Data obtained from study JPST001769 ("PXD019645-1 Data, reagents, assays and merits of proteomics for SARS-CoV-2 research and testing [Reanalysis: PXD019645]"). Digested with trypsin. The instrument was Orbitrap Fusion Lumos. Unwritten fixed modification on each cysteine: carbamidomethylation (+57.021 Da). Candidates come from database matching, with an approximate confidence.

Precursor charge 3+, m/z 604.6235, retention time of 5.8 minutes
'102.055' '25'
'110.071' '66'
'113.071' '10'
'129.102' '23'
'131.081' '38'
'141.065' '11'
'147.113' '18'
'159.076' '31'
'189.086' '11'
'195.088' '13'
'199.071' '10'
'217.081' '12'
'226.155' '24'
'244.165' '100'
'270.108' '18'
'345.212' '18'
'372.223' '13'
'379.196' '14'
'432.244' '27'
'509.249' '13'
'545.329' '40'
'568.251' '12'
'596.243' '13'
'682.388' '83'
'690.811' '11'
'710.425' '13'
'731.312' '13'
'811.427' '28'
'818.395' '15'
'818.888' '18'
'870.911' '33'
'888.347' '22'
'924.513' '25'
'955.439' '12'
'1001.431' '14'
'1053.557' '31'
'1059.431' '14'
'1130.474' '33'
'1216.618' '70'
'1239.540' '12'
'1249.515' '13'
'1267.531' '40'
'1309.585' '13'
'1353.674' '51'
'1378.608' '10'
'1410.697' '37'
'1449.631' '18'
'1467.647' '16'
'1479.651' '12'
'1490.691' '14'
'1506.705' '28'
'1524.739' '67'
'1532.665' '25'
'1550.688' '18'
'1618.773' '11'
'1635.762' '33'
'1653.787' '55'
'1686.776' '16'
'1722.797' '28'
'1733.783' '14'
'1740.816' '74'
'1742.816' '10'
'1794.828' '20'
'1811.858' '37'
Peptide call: ASENGHYELEHLSTPK
Assignment confidence: confident, 99%
Next best: none found
Calculated monoisotopic mass: 1810.8486 Da | Precursor error: +0.0 ppm | Intensity explained: 83% | Bond coverage: 15 of 15 | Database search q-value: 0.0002 | Observed mass: 1810.849 Da | Stretches of unproven order: none
Peak assignments: imm. E (102.055), imm. H (110.071), y1-H2O+ (129.102), a2+ (131.081), b2-H2O+ (141.065), y1+ (147.113), b2+ (159.076), int. ST (189.086), int. GH (195.088), int. SE-H2O (199.071), int. SE (217.081), y2-H2O+ (226.155), y2+ (244.165), b3-H2O+ (270.108), y3+ (345.212), y4+ (432.244), y5+ (545.329), b6+ (596.243), y6+ (682.388), b12++ (690.811), y7+ (811.427), y14-H2O++ (818.395), y14-NH3++ (818.888), y15++ (870.911), b8+ (888.347), y8+ (924.513), b9+ (1001.431), y9+ (1053.557), b10+ (1130.474), y10+ (1216.618), a11+ (1239.540), b11-H2O+ (1249.515), b11+ (1267.531), y11+ (1353.674), y12+ (1410.697), b13-H2O+ (1449.631), b13+ (1467.647), y13+ (1524.739), b14-H2O+ (1550.688), y14-H2O+ (1635.762), y14+ (1653.787), y15-H2O+ (1722.797), y15+ (1740.816), prec+ (1811.858)